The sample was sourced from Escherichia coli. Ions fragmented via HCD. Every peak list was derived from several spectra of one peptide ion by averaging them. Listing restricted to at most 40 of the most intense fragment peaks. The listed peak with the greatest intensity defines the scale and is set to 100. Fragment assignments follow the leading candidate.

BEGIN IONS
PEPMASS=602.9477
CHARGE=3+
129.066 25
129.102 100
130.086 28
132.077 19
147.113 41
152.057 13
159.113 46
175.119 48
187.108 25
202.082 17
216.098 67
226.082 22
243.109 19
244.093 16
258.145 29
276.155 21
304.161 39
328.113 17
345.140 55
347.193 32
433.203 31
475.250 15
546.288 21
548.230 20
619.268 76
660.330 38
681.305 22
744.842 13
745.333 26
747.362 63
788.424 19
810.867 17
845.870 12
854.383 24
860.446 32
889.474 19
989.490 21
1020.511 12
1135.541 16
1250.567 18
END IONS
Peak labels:
m/z 129.10: y1-H2O
m/z 216.10: int QD-CO
m/z 159.11: a2
m/z 147.11: y1
m/z 660.33: y6
m/z 347.19: y3
m/z 258.15: y2-H2O
m/z 130.09: y1-NH3
m/z 745.33: y13-NH3++
m/z 187.11: b2
m/z 854.38: y15++
m/z 681.31: y12-NH3++
m/z 546.29: y5
m/z 276.16: y2
m/z 889.47: y8
m/z 243.11: int NQ
m/z 788.42: y7
m/z 1250.57: y11
m/z 202.08: int SN
m/z 810.87: y14++
m/z 1135.54: y10
m/z 244.09: int QD
m/z 475.25: y4
m/z 744.84: y13-H2O++
m/z 1020.51: y9
m/z 845.87: y15-NH3++
Top hit: VSNQQDDMTKNAQAEK (99%)
Mods: none
Matched intensity: 60%
Bonds covered: 13 of 15
Source protein: Translation initiation factor IF-2 (infB, P0A705)
Location: 158-173
Taxon: Escherichia coli